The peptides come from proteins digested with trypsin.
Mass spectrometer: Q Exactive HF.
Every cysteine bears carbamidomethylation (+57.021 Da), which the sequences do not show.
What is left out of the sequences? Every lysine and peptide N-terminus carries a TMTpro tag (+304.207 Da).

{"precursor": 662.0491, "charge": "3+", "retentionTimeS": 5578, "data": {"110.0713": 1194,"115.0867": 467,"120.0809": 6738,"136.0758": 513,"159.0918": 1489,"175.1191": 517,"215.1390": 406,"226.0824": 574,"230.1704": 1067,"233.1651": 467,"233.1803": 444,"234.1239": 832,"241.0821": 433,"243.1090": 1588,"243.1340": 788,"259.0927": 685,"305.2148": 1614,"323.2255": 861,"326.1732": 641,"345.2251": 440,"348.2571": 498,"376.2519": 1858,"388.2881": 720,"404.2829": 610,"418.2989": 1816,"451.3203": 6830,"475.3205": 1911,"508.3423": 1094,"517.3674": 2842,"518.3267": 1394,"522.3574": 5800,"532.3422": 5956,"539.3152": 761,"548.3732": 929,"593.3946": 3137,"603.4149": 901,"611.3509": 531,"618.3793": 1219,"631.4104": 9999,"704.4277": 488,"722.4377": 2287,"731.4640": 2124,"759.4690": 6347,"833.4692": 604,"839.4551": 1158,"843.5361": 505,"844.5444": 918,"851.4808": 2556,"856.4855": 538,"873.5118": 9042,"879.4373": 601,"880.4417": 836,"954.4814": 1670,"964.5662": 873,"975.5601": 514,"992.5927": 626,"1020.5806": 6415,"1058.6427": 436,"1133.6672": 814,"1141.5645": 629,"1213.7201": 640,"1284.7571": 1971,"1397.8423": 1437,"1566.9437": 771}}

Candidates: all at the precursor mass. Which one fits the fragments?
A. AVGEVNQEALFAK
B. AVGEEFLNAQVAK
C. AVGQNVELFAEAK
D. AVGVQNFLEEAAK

D

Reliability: secure
Explained peaks:
y1 +K: 451.3203
y2 +A: 522.3574
y3 +A: 593.3946
y4 +E: 722.4377
y5 +E: 851.4808
y6 +L: 964.5662
b1 +A: 376.2519
b2 +V: 475.3205
b3 +G: 532.3422
b4 +V: 631.4104
b5 +Q: 759.4690
b6 +N: 873.5118
b7 +F: 1020.5806
b8 +L: 1133.6672
y4-H2O: 704.4277
y5-H2O: 833.4692
b6-NH3: 856.4855
a1: 348.2571
a4: 603.4149
a7: 992.5927
int. LE-CO: 215.1390
int. EE-H2O: 241.0821
int. QN: 243.1090
int. LE: 243.1340
int. EE: 259.0927
imm F: 120.0809
tag ion: 305.2148